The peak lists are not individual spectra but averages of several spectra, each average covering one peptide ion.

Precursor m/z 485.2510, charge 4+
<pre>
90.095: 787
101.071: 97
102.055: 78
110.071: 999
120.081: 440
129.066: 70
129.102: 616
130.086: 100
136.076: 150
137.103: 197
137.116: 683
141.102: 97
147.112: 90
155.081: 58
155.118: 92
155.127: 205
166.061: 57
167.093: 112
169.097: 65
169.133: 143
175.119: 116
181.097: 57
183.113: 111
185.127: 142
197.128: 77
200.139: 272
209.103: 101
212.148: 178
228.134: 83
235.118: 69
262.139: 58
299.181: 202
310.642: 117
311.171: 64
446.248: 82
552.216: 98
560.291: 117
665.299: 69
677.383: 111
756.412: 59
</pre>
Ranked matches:
1. NLAHGGHLTHGSPVNFSGK(+8.01) 90%
Mods: a heavy SILAC label on K19; Formula: C78[13C]6H128N26[15N]2O25; Bond coverage: 6 of 18; Stretches of unproven order: N1-L2, A3-S12, P13-V14, F16-S17
Annotation: imm H at 110.07 | y1-H2O at 137.12 | imm F at 120.08 | a2 at 200.14 | y1 at 155.13 | y2 at 212.15 | y5 at 560.29 | b2 at 228.13 | y4 at 446.25 | PVN internal at 311.17 | y7 at 756.41

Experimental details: Sample origin: Escherichia coli. Fragmentation mode: HCD.